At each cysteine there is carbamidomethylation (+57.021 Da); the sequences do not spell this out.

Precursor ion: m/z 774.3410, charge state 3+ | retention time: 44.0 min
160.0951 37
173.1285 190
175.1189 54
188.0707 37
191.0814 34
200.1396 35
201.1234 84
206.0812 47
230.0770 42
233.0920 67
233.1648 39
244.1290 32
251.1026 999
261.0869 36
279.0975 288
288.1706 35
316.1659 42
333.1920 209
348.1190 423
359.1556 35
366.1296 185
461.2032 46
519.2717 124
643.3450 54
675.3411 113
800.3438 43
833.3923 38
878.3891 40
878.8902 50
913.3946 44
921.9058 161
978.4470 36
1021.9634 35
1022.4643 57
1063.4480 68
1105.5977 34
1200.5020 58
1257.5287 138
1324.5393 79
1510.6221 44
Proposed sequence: DYSISGVDNLGHDDNAEWWK [near certain, 99%]
Precursor error: -0.9 ppm
Cleavages seen: 11 of 19
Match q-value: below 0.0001
Protein: Iron ion ABC transporter, periplasmic component (VSAL_p320_27, B6ET68)
Ions assigned: 333.1920 y2, 519.2717 y3, 833.3923 y6, 1063.4480 y8, 1200.5020 y9, 1257.5287 y10, 800.3438 y13++, 878.3891 y15++, 921.9058 y16++, 978.4470 y17++, 1021.9634 y18++, 279.0975 b2, 366.1296 b3, 316.1659 y2-NH3, 913.3946 y16-NH3++, 261.0869 b2-H2O, 348.1190 b3-H2O, 461.2032 b4-H2O, 251.1026 a2, 173.1285 internal SI-CO, 201.1234 internal SI, 230.0770 internal DN, 244.1290 internal SGV, 359.1556 internal SGVD, 878.8902 y15++ isotope, 1022.4643 y18++ isotope

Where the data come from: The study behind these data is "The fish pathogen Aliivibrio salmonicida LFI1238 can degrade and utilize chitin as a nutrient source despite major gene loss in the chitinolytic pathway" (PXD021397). Biological source: Aliivibrio salmonicida LFI1238. Sample conditions: strain: LFI1238; medium: minimal medium with 1% beta-chitin as sole carbon source; time: mid-exponential phase. Digestion: trypsin. Data were collected with HCD fragmentation on Q Exactive.